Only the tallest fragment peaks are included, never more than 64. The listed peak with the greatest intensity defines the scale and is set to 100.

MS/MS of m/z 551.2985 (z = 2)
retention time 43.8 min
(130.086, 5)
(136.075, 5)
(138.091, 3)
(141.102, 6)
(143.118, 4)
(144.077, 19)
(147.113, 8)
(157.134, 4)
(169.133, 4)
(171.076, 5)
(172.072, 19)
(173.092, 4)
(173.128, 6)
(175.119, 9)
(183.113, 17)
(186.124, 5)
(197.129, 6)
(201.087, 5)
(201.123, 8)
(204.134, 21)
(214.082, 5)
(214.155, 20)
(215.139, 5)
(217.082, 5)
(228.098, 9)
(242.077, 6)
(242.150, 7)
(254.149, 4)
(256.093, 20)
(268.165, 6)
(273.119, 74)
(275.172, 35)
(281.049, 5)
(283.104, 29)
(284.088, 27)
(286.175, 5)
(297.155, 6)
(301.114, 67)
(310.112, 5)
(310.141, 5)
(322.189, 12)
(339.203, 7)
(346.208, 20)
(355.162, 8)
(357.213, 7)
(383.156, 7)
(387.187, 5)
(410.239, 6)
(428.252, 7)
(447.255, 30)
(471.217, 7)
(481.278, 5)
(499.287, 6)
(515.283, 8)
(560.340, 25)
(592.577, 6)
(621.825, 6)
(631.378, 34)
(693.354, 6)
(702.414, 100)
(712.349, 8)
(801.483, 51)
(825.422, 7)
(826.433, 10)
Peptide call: [Carbamidomethyl]-NEVAALTAAGK
Probability: 80%
Other contenders: n/a
Precursor neutral mass: 1100.582 Da
Explained peaks:
y1 147.113
y2 204.134
y3 275.172
y4 346.208
y5 447.255
y6 560.340
y7 631.378
y8 702.414
y9 801.483
b1 172.072
b2 301.114
b4 471.217
y1-NH3 130.086
y2-H2O 186.124
b2-H2O 283.104
b2-NH3 284.088
b3-NH3 383.156
a1 144.077
a2 273.119
TA internal 173.092
LT-H2O internal 197.129
LT internal 215.139
VAA internal 242.150
ALT-H2O internal 268.165
ALT internal 286.175
AALT internal 357.213

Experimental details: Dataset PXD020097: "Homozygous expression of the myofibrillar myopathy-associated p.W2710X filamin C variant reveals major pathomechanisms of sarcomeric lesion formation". The sample derives from Mus musculus. The study examines homozygous knock-in mice carrying the myofibrillar myopathy-associated filamin C p.W2711X truncation to uncover mechanisms of sarcomeric lesion formation. Type I and type II fibers were laser-microdissected from soleus muscle of homozygous and wild-type mice and compared by label-free spectral-counting proteomics. Laser microdissection of type I and II soleus fiber sarcoplasm; formic acid lysis, reduction/alkylation, tryptic digestion; ~200 ng peptides on UltiMate 3000 nano LC coupled to Q Exactive, label-free DDA; Mascot search, spectral counting. Sample details: material: soleus muscle fiber sarcoplasm, laser-microdissected; extract: tryptic digest. The protease here was trypsin. The instrument used was Q Exactive.